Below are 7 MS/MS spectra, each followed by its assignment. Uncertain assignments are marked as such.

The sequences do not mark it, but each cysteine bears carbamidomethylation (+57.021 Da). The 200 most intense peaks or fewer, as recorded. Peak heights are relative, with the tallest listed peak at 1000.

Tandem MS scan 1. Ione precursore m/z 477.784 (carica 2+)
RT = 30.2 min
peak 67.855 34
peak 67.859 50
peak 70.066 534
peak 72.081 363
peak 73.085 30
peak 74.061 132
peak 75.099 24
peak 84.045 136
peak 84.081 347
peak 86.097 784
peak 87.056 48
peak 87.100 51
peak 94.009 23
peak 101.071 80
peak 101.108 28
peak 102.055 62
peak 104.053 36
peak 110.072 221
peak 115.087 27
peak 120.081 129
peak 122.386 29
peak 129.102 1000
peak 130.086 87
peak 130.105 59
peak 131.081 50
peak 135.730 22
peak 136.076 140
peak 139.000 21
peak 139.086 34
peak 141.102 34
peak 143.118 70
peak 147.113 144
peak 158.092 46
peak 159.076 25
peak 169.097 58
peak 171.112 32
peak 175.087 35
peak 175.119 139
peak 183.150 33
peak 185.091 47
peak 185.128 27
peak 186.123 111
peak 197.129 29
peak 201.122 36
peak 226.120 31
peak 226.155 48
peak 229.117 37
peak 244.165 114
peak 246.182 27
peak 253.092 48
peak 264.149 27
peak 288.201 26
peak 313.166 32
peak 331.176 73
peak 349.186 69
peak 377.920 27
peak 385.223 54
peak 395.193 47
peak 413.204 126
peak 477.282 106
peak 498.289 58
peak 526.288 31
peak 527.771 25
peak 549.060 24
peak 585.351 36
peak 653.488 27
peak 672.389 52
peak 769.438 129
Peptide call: KGPVITDPK [less likely, 30%]
Precursor neutral mass: 953.553 Da
Annotated peaks: 70.07 (imm. P), 72.08 (imm. V), 73.09 (imm. V 13C), 74.06 (imm. T), 84.08 (imm. K-NH3), 86.10 (imm. L/I), 87.10 (imm. L/I 13C), 101.11 (a1), 129.10 (y1-H2O), 130.09 (y1-NH3), 130.11 (y1-H2O 13C), 147.11 (y1), 169.10 (b2-NH3), 186.12 (b2), 226.16 (y2-H2O), 244.17 (y2), 385.22 (y7++), 526.29 (internal-PVITD), 672.39 (y6), 769.44 (y7)

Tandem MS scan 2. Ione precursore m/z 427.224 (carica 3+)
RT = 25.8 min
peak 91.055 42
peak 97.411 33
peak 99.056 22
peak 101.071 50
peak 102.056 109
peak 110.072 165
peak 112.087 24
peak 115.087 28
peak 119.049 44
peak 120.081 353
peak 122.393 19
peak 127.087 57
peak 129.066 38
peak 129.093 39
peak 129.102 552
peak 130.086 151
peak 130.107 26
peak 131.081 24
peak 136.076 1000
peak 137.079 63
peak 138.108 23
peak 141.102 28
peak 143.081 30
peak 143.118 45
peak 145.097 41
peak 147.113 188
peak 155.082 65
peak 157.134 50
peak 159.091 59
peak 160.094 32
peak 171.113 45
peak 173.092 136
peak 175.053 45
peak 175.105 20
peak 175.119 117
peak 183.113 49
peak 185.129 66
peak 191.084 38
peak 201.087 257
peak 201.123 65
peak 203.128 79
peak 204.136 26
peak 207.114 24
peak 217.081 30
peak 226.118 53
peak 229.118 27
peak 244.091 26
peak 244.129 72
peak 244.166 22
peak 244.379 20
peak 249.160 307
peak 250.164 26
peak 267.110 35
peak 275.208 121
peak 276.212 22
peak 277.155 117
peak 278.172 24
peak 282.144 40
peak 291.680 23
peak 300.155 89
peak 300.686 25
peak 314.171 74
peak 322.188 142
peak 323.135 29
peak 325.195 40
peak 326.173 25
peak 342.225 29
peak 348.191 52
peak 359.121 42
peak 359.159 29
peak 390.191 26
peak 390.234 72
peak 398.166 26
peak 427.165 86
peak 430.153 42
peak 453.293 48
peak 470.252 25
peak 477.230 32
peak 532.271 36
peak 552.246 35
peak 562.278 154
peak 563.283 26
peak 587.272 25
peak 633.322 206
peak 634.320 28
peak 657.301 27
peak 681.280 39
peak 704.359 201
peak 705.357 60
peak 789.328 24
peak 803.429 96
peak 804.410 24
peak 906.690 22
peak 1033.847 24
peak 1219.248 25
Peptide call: no reliable match
Precursor neutral mass: 1278.650 Da

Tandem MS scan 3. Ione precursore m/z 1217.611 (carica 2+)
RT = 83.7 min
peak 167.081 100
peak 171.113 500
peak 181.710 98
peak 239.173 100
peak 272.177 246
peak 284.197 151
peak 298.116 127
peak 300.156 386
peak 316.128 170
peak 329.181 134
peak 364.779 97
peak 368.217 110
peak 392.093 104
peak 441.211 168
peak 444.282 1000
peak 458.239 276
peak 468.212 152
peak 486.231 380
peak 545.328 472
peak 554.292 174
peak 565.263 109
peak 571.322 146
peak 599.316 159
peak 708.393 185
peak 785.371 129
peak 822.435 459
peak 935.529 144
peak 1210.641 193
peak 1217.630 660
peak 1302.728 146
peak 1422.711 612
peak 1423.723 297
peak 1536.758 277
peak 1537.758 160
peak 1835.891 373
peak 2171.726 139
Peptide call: GLEWIGEINPDSSTINYTPSLK [almost certain, 99%]
Mods: none; Bond coverage: 13 of 21; Precursor neutral mass: 2433.207 Da
Annotated peaks: 171.11 (b2), 300.16 (b3), 316.13 (internal-EW), 329.18 (internal-TIN), 444.28 (y4), 458.24 (a4), 486.23 (b4), 545.33 (y5), 571.32 (a5), 599.32 (b5), 708.39 (y6), 785.37 (b7), 822.44 (y7), 935.53 (y8), 1210.64 (y11), 1422.71 (y13), 1423.72 (y13 13C), 1536.76 (y14), 1537.76 (y14 13C), 1835.89 (y17)

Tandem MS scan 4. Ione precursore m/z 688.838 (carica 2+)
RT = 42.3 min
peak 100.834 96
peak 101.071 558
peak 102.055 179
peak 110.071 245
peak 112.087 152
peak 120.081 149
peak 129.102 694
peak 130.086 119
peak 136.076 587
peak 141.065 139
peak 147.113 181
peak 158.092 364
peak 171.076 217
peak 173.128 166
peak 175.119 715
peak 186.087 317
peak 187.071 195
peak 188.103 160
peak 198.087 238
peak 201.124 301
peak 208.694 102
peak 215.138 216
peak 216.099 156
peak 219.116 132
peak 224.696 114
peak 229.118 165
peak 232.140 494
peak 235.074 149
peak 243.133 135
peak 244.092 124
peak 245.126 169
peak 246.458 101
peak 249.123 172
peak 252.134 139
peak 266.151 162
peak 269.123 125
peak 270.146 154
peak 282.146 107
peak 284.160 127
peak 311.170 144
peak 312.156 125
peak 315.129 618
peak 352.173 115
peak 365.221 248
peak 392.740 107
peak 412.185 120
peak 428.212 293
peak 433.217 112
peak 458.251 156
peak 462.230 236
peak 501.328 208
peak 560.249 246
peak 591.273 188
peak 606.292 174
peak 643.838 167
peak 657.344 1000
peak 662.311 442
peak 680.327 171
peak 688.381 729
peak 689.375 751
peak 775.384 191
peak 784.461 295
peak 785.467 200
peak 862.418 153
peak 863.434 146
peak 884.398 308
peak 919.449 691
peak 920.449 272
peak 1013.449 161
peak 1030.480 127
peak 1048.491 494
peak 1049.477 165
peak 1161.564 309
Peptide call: no peptide assigned
Precursor neutral mass: 1375.661 Da

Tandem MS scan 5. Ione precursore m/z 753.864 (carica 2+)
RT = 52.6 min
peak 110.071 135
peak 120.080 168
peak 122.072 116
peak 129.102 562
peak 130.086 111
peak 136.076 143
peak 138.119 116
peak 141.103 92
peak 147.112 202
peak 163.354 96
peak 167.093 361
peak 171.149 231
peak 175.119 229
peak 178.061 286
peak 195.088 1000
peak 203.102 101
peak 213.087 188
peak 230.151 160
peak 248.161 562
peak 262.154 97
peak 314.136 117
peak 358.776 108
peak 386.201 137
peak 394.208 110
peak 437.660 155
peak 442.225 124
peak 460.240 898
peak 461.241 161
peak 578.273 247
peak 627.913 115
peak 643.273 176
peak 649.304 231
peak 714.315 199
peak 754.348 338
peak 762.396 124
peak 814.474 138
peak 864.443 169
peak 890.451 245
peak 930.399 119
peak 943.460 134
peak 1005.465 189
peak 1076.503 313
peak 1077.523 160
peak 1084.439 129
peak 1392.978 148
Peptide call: unassigned
Precursor neutral mass: 1505.713 Da

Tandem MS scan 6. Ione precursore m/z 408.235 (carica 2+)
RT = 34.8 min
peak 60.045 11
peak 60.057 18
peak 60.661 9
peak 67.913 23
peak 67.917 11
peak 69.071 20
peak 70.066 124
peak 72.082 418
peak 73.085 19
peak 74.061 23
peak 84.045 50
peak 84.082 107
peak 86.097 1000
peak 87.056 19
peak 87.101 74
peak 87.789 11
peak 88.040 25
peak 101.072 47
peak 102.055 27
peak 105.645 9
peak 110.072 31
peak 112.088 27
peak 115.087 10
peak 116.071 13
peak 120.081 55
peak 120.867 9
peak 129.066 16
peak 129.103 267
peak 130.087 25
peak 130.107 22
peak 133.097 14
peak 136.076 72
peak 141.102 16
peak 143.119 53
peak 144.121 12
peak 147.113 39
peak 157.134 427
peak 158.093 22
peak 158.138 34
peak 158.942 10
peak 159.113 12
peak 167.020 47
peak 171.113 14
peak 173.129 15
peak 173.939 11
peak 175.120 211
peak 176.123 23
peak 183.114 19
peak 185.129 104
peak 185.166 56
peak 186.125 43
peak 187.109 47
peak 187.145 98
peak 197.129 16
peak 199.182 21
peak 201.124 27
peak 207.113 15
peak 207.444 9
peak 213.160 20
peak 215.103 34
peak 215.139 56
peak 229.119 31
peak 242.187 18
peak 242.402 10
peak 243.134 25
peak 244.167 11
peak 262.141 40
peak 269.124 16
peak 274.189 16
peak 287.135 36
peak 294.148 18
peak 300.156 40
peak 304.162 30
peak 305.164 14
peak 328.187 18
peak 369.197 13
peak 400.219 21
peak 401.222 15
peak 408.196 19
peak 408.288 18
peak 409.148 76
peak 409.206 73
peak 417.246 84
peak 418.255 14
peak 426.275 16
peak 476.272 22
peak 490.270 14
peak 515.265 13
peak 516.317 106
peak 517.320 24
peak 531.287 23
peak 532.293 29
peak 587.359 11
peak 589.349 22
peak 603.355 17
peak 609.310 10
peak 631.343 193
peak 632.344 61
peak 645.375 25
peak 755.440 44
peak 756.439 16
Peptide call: ALDVIER [about even, 55%]
Precursor neutral mass: 814.455 Da
Annotated peaks: 72.08 (imm. V), 73.09 (imm. V 13C), 84.05 (imm. E-H2O), 86.10 (imm. L/I), 87.10 (imm. L/I 13C), 88.04 (imm. D), 102.06 (imm. E), 112.09 (imm. R-NH3), 157.13 (a2), 158.09 (y1-NH3), 158.14 (a2 13C), 175.12 (y1), 176.12 (y1 13C), 185.13 (b2), 185.17 (internal-VI-CO), 187.11 (internal-DV-CO), 201.12 (internal-LD-CO), 213.16 (internal-VI), 215.10 (internal-DV), 215.14 (internal-IE-CO), 229.12 (internal-LD), 243.13 (internal-IE), 287.14 (y2-NH3), 300.16 (b3), 304.16 (y2), 305.16 (y2 13C), 328.19 (internal-LDV), 400.22 (y3-NH3), 417.25 (y3), 516.32 (y4), 517.32 (y4 13C), 631.34 (y5), 632.34 (y5 13C)

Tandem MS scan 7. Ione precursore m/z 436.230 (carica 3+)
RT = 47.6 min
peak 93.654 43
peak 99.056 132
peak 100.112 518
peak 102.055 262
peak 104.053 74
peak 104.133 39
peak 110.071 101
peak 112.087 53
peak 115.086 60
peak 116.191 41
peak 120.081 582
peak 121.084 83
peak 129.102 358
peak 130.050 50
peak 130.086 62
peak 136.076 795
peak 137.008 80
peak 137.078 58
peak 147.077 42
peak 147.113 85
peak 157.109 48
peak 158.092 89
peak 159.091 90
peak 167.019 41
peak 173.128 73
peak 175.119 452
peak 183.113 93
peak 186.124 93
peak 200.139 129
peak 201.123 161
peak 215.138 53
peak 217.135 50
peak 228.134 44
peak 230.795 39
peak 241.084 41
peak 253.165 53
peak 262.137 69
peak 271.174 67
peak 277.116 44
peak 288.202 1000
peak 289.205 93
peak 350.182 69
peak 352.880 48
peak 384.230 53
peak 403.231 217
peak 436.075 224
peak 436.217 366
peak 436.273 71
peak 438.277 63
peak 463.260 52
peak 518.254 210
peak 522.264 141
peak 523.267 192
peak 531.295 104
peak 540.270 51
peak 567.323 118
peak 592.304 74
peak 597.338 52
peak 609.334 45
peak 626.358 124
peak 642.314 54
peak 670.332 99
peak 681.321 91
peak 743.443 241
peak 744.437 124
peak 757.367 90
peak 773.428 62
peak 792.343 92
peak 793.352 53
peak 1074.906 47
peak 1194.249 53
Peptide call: no confident match
Precursor neutral mass: 1305.668 Da

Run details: Digest: trypsin. Mass spectrometer Q Exactive, fragmentation HCD.